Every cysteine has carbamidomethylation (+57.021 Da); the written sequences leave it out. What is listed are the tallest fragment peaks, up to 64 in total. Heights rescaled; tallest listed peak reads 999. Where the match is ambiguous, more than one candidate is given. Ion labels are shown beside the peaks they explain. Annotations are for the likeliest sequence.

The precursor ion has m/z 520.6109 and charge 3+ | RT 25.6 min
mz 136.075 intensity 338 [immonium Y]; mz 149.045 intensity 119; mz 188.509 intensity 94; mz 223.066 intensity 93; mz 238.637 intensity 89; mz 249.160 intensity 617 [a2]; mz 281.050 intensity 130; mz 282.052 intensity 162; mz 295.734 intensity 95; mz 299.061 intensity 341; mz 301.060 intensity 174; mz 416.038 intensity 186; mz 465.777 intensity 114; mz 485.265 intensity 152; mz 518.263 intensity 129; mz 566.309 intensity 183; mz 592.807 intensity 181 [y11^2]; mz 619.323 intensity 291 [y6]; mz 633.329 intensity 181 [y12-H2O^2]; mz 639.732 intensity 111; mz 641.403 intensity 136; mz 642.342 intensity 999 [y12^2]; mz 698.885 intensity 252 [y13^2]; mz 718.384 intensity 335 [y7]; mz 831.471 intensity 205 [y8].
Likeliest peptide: YIVTDHLVTGTANR
ID confidence: 99%
Modifications: none | Molecular formula: C68H110N20O22 | Precursor mass error: +0.3 ppm | Bonds covered: 6 of 13 | Measured neutral mass: 1558.811 Da | Residues whose order the peaks leave open: T4-H6, T9-R14

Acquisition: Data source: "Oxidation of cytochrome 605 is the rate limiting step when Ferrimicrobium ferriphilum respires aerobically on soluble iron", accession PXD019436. The sample under study is from Ferrimicrobium acidiphilum DSM 19497. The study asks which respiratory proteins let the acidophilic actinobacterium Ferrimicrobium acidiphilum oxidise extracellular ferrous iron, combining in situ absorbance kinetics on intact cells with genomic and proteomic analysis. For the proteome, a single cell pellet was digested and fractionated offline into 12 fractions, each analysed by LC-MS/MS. Sample details: strain: DSM 19497; material: cells. The protease here was trypsin. Fragmentation: HCD; instrument: Orbitrap Fusion.